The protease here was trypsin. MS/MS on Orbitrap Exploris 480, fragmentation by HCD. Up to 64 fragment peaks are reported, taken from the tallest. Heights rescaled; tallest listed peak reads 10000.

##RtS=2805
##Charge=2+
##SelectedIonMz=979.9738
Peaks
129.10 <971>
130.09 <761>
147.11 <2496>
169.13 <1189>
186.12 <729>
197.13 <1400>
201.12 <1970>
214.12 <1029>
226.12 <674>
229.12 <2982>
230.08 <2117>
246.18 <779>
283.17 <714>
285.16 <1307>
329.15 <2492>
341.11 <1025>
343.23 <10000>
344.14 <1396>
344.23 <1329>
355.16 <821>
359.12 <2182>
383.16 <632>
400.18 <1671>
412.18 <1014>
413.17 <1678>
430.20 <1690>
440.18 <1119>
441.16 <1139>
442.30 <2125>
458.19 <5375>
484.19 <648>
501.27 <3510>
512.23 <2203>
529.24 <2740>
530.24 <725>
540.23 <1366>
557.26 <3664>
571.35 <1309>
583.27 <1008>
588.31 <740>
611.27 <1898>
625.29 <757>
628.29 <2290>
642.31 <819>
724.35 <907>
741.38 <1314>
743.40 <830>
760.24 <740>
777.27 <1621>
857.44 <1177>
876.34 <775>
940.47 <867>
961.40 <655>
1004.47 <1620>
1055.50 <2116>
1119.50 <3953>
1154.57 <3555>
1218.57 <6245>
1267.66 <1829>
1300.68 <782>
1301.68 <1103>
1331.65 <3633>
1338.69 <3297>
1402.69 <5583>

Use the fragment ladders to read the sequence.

Precursor neutral mass is 1957.933 Da (m/z 979.9738, charge state 2+).

y ladder (C-terminus first), start = water + proton (19.018):
y1 147.11: +128.09 = K
y2 246.18: +99.07 = V
y3 343.23: +97.05 = P
y4 442.30: +99.07 = V
y? 857.44: +415.14 = a gap that this step does not resolve
y? 1004.47: +147.03 = M(+15.99)
y? 1119.50: +115.03 = D
y? 1218.57: +99.07 = V
y? 1331.65: +113.08 = L/I
y? 1402.69: +71.04 = A
From: last y ion; to: whole peptide (MH+); difference: 556.25 = a gap that this step does not resolve

The b-ion series, read from the N-terminus, with a start of 1.007 (one proton):
b2 229.12: +228.11 = possibly D + L/I, or E + V, or M + P
b3 344.14: +115.02 = D
b4 458.19: +114.05 = N
b5 557.26: +99.07 = V
b6 628.29: +71.03 = A
b7 741.38: +113.09 = L/I

So far the sequence reads [gap 228.11]DNVALVDM(+15.99)[gap 415.14]VPVK, with masses in place of the unread parts. Read L as L or I.

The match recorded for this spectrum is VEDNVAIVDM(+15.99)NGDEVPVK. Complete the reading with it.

VE accounts for the 228.11 gap (calc. 228.111).
NGDE accounts for the 415.14 gap (calc. 415.134).
The peptide's calculated mass is 1957.930 Da.

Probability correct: 0.99
Fragment assignments: 343.23: y3, 1218.57: y11, 1402.69: y13, 458.19: b4, 1119.50: y10, 557.26: b5, 1331.65: y12, 1154.57: y11-CH4SO, 1338.69: y13-CH4SO, 229.12: b2, 147.11: y1, 329.15: internal-DNV, 628.29: b6, 359.12: internal-EDN, 442.30: y4, 230.08: internal-DN, 1055.50: y10-CH4SO, 201.12: a2, 611.27: b6-NH3, 1267.66: y12-CH4SO, 430.20: a4, 400.18: internal-DNVA, 1004.47: y9, 197.13: internal-VP, 344.14: b3, 540.23: b5-NH3, 741.38: b7, 285.16: internal-NVA, 169.13: internal-VP-CO, 857.44: y8, 441.16: b4-NH3, 440.18: b4-H2O, 214.12: internal-NV, 341.11: internal-EDN-H2O, 129.10: y1-H2O, 724.35: b7-NH3, 940.47: y9-CH4SO, 246.18: y2, 130.09: y1-NH3, 186.12: internal-NV-CO